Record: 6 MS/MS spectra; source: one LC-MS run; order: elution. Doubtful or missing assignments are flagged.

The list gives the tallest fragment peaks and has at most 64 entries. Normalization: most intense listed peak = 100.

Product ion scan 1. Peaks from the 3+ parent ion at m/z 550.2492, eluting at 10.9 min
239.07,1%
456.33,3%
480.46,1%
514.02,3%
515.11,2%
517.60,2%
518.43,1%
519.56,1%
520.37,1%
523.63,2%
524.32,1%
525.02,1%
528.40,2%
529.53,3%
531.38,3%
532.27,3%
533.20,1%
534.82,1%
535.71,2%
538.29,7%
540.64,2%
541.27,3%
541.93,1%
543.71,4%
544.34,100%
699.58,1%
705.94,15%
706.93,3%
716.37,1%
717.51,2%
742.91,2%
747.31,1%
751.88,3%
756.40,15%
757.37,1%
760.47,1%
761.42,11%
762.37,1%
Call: HTGERPYAC(cam)AQC(cam)AK
Confidence in the match: probable, 90%
Alternative assignments: none
Calculated monoisotopic mass: 1647.7246 Da
Intensity explained: 65%
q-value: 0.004
Termini: one end was not made by the enzyme
Fragment matches:
239.07,1% ?
456.33,3% ?
480.46,1% ?
514.02,3% ?
515.11,2% ?
517.60,2% ?
518.43,1% ?
519.56,1% ?
520.37,1% ?
523.63,2% ?
524.32,1% ?
525.02,1% ?
528.40,2% ?
529.53,3% ?
531.38,3% ?
532.27,3% ?
533.20,1% ?
534.82,1% ?
535.71,2% ?
538.29,7% ?
540.64,2% ?
541.27,3% ?
541.93,1% ?
543.71,4% ?
544.34,100% precursor-H2O^3+
699.58,1% ?
705.94,15% y12^2+
706.93,3% ?
716.37,1% ?
717.51,2% ?
742.91,2% b13-H2O^2+
747.31,1% ?
751.88,3% b13^2+
756.40,15% y13^2+
757.37,1% ?
760.47,1% ?
761.42,11% ?
762.37,1% ?

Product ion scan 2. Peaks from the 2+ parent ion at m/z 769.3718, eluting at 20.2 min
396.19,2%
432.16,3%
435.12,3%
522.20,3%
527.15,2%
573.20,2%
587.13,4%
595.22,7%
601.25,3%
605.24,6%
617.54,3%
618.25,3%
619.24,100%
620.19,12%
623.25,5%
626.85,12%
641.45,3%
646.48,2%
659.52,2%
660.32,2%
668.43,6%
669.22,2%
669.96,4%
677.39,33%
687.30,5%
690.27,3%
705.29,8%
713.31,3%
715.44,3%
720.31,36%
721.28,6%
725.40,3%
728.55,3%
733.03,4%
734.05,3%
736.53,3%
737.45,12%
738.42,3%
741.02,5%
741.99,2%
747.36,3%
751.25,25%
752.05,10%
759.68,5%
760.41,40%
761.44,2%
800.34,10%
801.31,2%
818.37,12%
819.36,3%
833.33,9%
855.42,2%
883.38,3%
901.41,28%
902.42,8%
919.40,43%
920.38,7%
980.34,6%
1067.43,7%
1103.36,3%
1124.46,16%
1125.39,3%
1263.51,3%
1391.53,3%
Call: ALTQGSM(ox)ITPSC(cam)QK
Confidence in the match: secure, 99%
Alternative assignments: none
Calculated monoisotopic mass: 1536.7276 Da
Intensity explained: 71%
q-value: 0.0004
Termini: one end was not made by the enzyme
Fragment matches:
396.19,2% b4-H2O
432.16,3% ?
435.12,3% y3
522.20,3% y4
527.15,2% ?
573.20,2% ?
587.13,4% ?
595.22,7% ?
601.25,3% y5-H2O
605.24,6% ?
617.54,3% ?
618.25,3% ?
619.24,100% y5
620.19,12% y5 iso1
623.25,5% ?
626.85,12% y11^2+
641.45,3% ?
646.48,2% ?
659.52,2% ?
660.32,2% ?
668.43,6% ?
669.22,2% ?
669.96,4% ?
677.39,33% y12^2+
687.30,5% b7-H2O
690.27,3% ?
705.29,8% b7
713.31,3% ?
715.44,3% ?
720.31,36% y6
721.28,6% y6 iso1
725.40,3% ?
728.55,3% ?
733.03,4% ?
734.05,3% ?
736.53,3% ?
737.45,12% ?
738.42,3% ?
741.02,5% ?
741.99,2% ?
747.36,3% ?
751.25,25% ?
752.05,10% ?
759.68,5% ?
760.41,40% precursor-H2O^2+
761.44,2% ?
800.34,10% b8-H2O
801.31,2% ?
818.37,12% b8
819.36,3% b8 iso1
833.33,9% y7
855.42,2% ?
883.38,3% ?
901.41,28% b9-H2O
902.42,8% ?
919.40,43% b9
920.38,7% b9 iso1
980.34,6% y8
1067.43,7% y9
1103.36,3% b11
1124.46,16% y10
1125.39,3% y10 iso1
1263.51,3% b12
1391.53,3% b13

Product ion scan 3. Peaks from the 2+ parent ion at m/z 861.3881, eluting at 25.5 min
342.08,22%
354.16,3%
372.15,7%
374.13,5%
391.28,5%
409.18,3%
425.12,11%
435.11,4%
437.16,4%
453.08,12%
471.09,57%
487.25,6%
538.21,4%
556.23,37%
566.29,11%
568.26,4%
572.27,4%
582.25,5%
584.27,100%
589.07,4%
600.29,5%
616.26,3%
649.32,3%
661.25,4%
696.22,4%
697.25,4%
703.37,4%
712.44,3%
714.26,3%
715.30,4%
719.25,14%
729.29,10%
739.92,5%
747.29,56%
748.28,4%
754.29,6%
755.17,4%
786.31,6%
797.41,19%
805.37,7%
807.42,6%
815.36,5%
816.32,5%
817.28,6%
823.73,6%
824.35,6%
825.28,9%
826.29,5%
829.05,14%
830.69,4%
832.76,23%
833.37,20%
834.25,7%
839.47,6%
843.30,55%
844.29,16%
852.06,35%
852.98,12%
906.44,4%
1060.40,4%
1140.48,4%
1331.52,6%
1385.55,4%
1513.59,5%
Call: HAQSSATWSC(cam)SQPFK
Confidence in the match: uncertain, 60%
Alternative assignments: none
Fragment matches:
342.08,22% b7^2+
354.16,3% ?
372.15,7% ?
374.13,5% y3-NH3
391.28,5% y3
409.18,3% ?
425.12,11% ?
435.11,4% ?
437.16,4% ?
453.08,12% ?
471.09,57% ?
487.25,6% ?
538.21,4% ?
556.23,37% ?
566.29,11% ?
568.26,4% ?
572.27,4% ?
582.25,5% b6
584.27,100% ?
589.07,4% ?
600.29,5% ?
616.26,3% ?
649.32,3% ?
661.25,4% ?
696.22,4% ?
697.25,4% ?
703.37,4% ?
712.44,3% ?
714.26,3% ?
715.30,4% ?
719.25,14% ?
729.29,10% ?
739.92,5% ?
747.29,56% ?
748.28,4% ?
754.29,6% ?
755.17,4% ?
786.31,6% ?
797.41,19% ?
805.37,7% ?
807.42,6% ?
815.36,5% ?
816.32,5% ?
817.28,6% ?
823.73,6% ?
824.35,6% ?
825.28,9% ?
826.29,5% ?
829.05,14% ?
830.69,4% ?
832.76,23% ?
833.37,20% ?
834.25,7% ?
839.47,6% ?
843.30,55% ?
844.29,16% ?
852.06,35% precursor-H2O^2+
852.98,12% ?
906.44,4% ?
1060.40,4% ?
1140.48,4% y9
1331.52,6% b12
1385.55,4% y12
1513.59,5% y13

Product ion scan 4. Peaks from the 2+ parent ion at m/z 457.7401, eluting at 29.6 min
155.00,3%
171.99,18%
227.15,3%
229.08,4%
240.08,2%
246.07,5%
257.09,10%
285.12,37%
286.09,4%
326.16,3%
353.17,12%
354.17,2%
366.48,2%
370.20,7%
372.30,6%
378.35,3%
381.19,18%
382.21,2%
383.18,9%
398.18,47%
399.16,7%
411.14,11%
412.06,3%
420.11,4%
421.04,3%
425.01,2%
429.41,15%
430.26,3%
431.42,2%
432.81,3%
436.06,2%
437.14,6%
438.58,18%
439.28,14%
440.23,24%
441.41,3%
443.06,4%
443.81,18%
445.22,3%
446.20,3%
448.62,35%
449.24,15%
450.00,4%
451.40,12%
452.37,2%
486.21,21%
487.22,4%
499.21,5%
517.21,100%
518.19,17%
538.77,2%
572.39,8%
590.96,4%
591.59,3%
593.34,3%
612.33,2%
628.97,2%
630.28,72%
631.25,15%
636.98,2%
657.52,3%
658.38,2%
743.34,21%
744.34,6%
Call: GNILPHTY
Confidence in the match: secure, 99%
Alternative assignments: none
Calculated monoisotopic mass: 913.4658 Da
Intensity explained: 63%
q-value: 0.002
Termini: one end was not made by the enzyme
Fragment matches:
155.00,3% b2-NH3
171.99,18% b2
227.15,3% ?
229.08,4% ?
240.08,2% ?
246.07,5% ?
257.09,10% a3
285.12,37% b3
286.09,4% ?
326.16,3% ?
353.17,12% ?
354.17,2% ?
366.48,2% ?
370.20,7% a4
372.30,6% ?
378.35,3% ?
381.19,18% b4-NH3
382.21,2% b4-NH3 iso1
383.18,9% ?
398.18,47% b4
399.16,7% b4 iso1
411.14,11% ?
412.06,3% ?
420.11,4% y3
421.04,3% ?
425.01,2% ?
429.41,15% y7^2+
430.26,3% ?
431.42,2% ?
432.81,3% ?
436.06,2% ?
437.14,6% ?
438.58,18% ?
439.28,14% ?
440.23,24% ?
441.41,3% ?
443.06,4% ?
443.81,18% ?
445.22,3% ?
446.20,3% ?
448.62,35% precursor-H2O^2+
449.24,15% ?
450.00,4% ?
451.40,12% ?
452.37,2% ?
486.21,21% ?
487.22,4% ?
499.21,5% y4-H2O
517.21,100% y4
518.19,17% y4 iso1
538.77,2% ?
572.39,8% ?
590.96,4% ?
591.59,3% ?
593.34,3% ?
612.33,2% y5-H2O
628.97,2% ?
630.28,72% y5
631.25,15% y5 iso1
636.98,2% ?
657.52,3% ?
658.38,2% ?
743.34,21% y6
744.34,6% y6 iso1

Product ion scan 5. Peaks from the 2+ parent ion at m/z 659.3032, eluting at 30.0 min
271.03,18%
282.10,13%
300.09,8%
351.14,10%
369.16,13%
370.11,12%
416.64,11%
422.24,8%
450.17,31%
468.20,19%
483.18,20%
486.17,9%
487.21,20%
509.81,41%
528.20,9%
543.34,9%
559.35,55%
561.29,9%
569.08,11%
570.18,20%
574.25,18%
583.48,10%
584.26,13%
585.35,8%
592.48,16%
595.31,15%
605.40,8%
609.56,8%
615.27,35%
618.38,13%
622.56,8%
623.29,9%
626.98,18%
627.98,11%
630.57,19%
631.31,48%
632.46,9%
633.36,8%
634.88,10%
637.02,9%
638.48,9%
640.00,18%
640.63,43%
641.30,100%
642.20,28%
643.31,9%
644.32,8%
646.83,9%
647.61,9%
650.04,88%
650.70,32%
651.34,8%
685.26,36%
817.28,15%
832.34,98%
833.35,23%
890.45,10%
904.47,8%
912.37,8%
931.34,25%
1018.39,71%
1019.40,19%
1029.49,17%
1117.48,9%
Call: EAVSVM(ox)DSLVHD
Confidence in the match: secure, 99%
Alternative assignments: none
Calculated monoisotopic mass: 1316.5918 Da
Intensity explained: 50%
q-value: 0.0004
Termini: one end was not made by the enzyme
Fragment matches:
271.03,18% y2
282.10,13% b3-H2O
300.09,8% b3
351.14,10% ?
369.16,13% b4-H2O
370.11,12% y3
416.64,11% y7^2+
422.24,8% ?
450.17,31% ?
468.20,19% b5-H2O
483.18,20% y4
486.17,9% b5
487.21,20% ?
509.81,41% y9^2+
528.20,9% ?
543.34,9% ?
559.35,55% y10^2+
561.29,9% ?
569.08,11% ?
570.18,20% y5
574.25,18% ?
583.48,10% ?
584.26,13% ?
585.35,8% ?
592.48,16% ?
595.31,15% ?
605.40,8% ?
609.56,8% ?
615.27,35% b6-H2O
618.38,13% ?
622.56,8% ?
623.29,9% ?
626.98,18% ?
627.98,11% ?
630.57,19% ?
631.31,48% ?
632.46,9% ?
633.36,8% ?
634.88,10% ?
637.02,9% ?
638.48,9% ?
640.00,18% ?
640.63,43% ?
641.30,100% ?
642.20,28% ?
643.31,9% ?
644.32,8% ?
646.83,9% ?
647.61,9% ?
650.04,88% precursor-H2O^2+
650.70,32% ?
651.34,8% ?
685.26,36% y6
817.28,15% b8-H2O
832.34,98% y7
833.35,23% y7 iso1
890.45,10% ?
904.47,8% ?
912.37,8% ?
931.34,25% y8
1018.39,71% y9
1019.40,19% y9 iso1
1029.49,17% b10-H2O
1117.48,9% y10

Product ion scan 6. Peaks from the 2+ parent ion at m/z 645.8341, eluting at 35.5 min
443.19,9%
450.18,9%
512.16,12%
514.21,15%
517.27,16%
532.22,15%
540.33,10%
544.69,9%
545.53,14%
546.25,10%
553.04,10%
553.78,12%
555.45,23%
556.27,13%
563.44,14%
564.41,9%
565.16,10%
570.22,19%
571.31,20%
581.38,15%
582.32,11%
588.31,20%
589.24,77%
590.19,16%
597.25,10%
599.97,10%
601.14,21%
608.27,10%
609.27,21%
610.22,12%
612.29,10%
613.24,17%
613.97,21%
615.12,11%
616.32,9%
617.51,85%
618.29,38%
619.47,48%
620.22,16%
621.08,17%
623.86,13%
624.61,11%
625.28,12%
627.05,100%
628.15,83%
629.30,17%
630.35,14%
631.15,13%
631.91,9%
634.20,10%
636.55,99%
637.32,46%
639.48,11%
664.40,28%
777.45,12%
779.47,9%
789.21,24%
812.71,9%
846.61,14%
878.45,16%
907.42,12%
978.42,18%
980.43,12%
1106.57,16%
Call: PSQAQDFSILGK
Confidence in the match: probable, 90%
Alternative assignments: none
Calculated monoisotopic mass: 1289.6616 Da
Intensity explained: 24%
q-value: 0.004
Termini: one end was not made by the enzyme
Fragment matches:
443.19,9% ?
450.18,9% ?
512.16,12% b5
514.21,15% ?
517.27,16% y5
532.22,15% ?
540.33,10% ?
544.69,9% ?
545.53,14% ?
546.25,10% ?
553.04,10% ?
553.78,12% ?
555.45,23% ?
556.27,13% ?
563.44,14% ?
564.41,9% ?
565.16,10% ?
570.22,19% ?
571.31,20% ?
581.38,15% ?
582.32,11% ?
588.31,20% ?
589.24,77% ?
590.19,16% ?
597.25,10% ?
599.97,10% ?
601.14,21% ?
608.27,10% ?
609.27,21% b6-H2O
610.22,12% ?
612.29,10% ?
613.24,17% ?
613.97,21% ?
615.12,11% ?
616.32,9% ?
617.51,85% ?
618.29,38% ?
619.47,48% ?
620.22,16% ?
621.08,17% ?
623.86,13% ?
624.61,11% ?
625.28,12% ?
627.05,100% b6
628.15,83% ?
629.30,17% ?
630.35,14% ?
631.15,13% ?
631.91,9% ?
634.20,10% ?
636.55,99% precursor-H2O^2+
637.32,46% ?
639.48,11% ?
664.40,28% y6
777.45,12% ?
779.47,9% y7
789.21,24% ?
812.71,9% ?
846.61,14% ?
878.45,16% ?
907.42,12% y8
978.42,18% y9
980.43,12% ?
1106.57,16% y10

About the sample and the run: Recorded for this sample: run type: standard; material: synthetic tryptic peptide pool. The measurements used Orbitrap Fusion ETD as the mass spectrometer and CID for fragmentation. Fragment tolerance: 0.5 m/z. Origin: chemical peptide synthesis.